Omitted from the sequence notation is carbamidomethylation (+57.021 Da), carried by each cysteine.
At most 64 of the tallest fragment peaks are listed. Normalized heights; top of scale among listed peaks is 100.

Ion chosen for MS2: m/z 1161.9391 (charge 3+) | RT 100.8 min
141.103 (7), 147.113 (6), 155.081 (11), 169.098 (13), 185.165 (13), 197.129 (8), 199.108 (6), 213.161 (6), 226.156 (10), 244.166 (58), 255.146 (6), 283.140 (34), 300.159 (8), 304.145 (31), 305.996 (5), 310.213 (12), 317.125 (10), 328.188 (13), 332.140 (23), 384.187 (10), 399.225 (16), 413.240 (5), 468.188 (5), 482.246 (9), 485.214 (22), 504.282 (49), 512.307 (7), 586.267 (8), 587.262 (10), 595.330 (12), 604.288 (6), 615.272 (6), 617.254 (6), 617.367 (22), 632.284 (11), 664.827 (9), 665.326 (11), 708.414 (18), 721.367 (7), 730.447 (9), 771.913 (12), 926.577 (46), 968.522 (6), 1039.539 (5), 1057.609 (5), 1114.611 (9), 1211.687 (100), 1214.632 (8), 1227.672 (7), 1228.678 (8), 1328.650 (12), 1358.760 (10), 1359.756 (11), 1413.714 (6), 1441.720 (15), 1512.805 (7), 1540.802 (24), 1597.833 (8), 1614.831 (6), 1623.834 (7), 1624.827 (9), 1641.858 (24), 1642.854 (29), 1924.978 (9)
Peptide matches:
1. IVDALQTSDRDNIVTPANW(+15.99)FPGMPVILPYPK	probable, 90%
2. IVDALQTSDRDNIVTP(+15.99)ANWFPGMPVILPYPK	unlikely, 5%
Too few site-determining ions to place the modification firmly.
Modifications: oxidation on W19
Formula: C160H247N39O46S
Calculated monoisotopic mass: 3482.7908 Da
Matched intensity: 77%
Bonds covered: 17 of 30
Measured neutral mass: 3482.795 Da
Order not shown by the fragments: I1-V2, Q6-N12, P16-W19, P21-G22, P24-V25, P28-Y29
Labelled peaks for the leading candidate:
147.113	y1
244.166	y2
504.282	y4
617.367	y5
730.447	y6
926.577	y8
1057.609	y9
1211.687	y11
1358.760	y12
213.161	b2
328.188	b3
399.225	b4
512.307	b5
1328.650	b12
664.827	b12²⁺
1441.720	b13
721.367	b13²⁺
1540.802	b14
1641.858	b15
226.156	y2-H2O
1413.714	y25-H2O²⁺
1623.834	b15-H2O
1624.827	b15-NH3
185.165	a2
1512.805	a14
141.103	PA-CO internal
155.081	PG internal
169.098	PA internal
197.129	PV internal
199.108	TP internal
283.140	PAN internal
300.159	DAL internal
310.213	PVI internal
317.125	NW(+15.99) internal
384.187	TPAN internal
482.246	PGMPV internal
485.214	PANW(+15.99) internal
595.330	PGMPVI internal
632.284	PANW(+15.99)F internal
665.326	b12²⁺ iso1
1359.756	y12 iso1
1642.854	b15 iso1

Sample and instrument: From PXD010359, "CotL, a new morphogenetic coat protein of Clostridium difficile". Sample species: Clostridioides difficile 630. Experimental condition: strain: 630; material: spores; extract: total spore proteins, urea 8 M. Enzyme: trypsin. MS2 spectra: HCD, acquired on Q Exactive HF.